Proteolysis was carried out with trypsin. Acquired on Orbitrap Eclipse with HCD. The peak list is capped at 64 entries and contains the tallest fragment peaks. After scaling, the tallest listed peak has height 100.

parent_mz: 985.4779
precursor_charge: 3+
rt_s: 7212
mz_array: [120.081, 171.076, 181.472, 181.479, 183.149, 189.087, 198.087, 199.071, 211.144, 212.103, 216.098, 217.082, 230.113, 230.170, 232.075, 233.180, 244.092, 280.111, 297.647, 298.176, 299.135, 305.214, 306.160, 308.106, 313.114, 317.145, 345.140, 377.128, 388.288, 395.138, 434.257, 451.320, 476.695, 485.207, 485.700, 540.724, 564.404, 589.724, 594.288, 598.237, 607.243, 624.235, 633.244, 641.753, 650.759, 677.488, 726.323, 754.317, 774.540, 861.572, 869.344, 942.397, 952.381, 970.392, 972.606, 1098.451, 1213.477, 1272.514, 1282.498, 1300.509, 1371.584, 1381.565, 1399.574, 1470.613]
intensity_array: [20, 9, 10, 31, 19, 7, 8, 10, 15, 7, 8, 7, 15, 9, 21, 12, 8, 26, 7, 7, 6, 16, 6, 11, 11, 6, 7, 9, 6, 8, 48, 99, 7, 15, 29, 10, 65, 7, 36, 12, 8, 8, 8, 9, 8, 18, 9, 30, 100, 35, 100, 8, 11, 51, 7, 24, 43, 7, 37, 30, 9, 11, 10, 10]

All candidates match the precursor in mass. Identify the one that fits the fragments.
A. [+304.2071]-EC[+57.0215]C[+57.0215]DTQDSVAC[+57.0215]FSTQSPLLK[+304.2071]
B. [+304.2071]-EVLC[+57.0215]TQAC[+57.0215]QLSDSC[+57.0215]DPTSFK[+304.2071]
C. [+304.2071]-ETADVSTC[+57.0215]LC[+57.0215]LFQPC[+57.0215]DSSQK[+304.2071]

Best fit: A

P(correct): 99%
Matched peaks: {"451.320": "y1", "564.404": "y2", "677.488": "y3", "774.540": "y4", "861.572": "y5", "434.257": "b1", "594.288": "b2", "754.317": "b3", "869.344": "b4", "970.392": "b5", "1098.451": "b6", "1213.477": "b7", "1300.509": "b8", "1399.574": "b9", "1470.613": "b10", "972.606": "y6-NH3", "952.381": "b5-H2O", "1282.498": "b8-H2O", "1381.565": "b9-H2O", "726.323": "a3", "942.397": "a5", "1272.514": "a8", "1371.584": "a9", "171.076": "int ST-H2O", "183.149": "int PL-CO", "189.087": "int ST", "198.087": "int QS-H2O", "199.071": "int DT-H2O", "211.144": "int PL", "212.103": "int TQ-H2O", "216.098": "int QS", "217.082": "int DT", "230.113": "int TQ", "232.075": "int AC[+57.0215]", "244.092": "int QD", "280.111": "int C[+57.0215]F-CO", "298.176": "int SPL", "299.135": "int STQ-H2O", "308.106": "int C[+57.0215]F", "317.145": "int STQ", "345.140": "int DTQ", "377.128": "int C[+57.0215]FS-H2O", "395.138": "int C[+57.0215]FS", "120.081": "F immonium", "305.214": "cleaved tag"}